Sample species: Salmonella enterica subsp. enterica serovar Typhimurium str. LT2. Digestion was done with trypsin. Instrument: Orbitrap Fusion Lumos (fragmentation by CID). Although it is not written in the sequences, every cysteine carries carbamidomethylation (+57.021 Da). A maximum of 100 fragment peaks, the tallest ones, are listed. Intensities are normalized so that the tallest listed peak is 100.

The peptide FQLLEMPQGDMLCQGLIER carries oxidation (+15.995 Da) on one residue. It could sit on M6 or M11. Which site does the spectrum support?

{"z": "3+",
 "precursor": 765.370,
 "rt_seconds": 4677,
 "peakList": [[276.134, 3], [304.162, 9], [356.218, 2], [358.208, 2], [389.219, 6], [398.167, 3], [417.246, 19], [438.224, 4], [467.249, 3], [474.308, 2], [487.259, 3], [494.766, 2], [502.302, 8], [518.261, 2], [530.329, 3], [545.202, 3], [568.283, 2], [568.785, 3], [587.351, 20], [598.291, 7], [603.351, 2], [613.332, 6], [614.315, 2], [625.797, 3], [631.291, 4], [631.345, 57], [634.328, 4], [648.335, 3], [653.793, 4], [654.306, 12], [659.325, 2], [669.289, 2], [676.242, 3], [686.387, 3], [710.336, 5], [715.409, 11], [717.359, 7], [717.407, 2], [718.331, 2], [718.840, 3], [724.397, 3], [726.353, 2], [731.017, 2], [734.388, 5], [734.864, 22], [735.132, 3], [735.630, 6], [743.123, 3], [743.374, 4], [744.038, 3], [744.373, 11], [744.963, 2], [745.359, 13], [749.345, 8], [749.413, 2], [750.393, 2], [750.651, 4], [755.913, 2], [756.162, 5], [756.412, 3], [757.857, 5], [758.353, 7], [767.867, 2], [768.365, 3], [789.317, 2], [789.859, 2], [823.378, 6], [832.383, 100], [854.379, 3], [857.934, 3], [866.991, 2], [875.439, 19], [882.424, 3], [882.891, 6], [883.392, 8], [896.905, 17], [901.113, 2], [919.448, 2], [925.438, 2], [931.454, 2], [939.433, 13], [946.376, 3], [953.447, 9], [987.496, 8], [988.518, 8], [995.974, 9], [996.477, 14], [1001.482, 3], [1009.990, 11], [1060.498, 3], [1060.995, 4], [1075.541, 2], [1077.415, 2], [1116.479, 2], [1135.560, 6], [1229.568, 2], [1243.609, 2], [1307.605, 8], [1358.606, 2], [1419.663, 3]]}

Ion evidence (y11++ at 654.306, b8 at 987.496 and y11 at 1307.605) fits M11, not M6. The modification lies on M11, hence FQLLEMPQGDM[Oxidation]LCQGLIER.

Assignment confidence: firm, 99%
Peak labels: 276.134 = b2, 304.162 = y2, 356.218 = internal LLE, 358.208 = y6++, 389.219 = b3, 398.167 = internal PQGD, 417.246 = y3, 438.224 = y7++, 474.308 = a4, 487.259 = internal LLEM, 494.766 = y8++, 502.302 = b4, 530.329 = y4, 545.202 = internal PQGDM[Oxidation], 568.283 = y9++, 568.785 = y9++ isotope, 587.351 = y5, 603.351 = a5, 613.332 = b5-H2O, 614.315 = b5-NH3, 625.797 = y10++, 631.345 = b5, 654.306 = y11++, 715.409 = y6, 718.331 = y12++, 744.038 = p-CH4SO+++, 744.373 = b6-H2O, 745.359 = b6-NH3, 757.857 = y13-H2O++, 758.353 = y13-NH3++, 823.378 = y14-H2O++, 832.383 = y14++, 875.439 = y7, 896.905 = y15++, 953.447 = y16++, 987.496 = b8, 988.518 = y8, 1001.482 = y17-NH3++, 1009.990 = y17++, 1135.560 = y9, 1243.609 = y11-CH4SO, 1307.605 = y11, 1419.663 = b12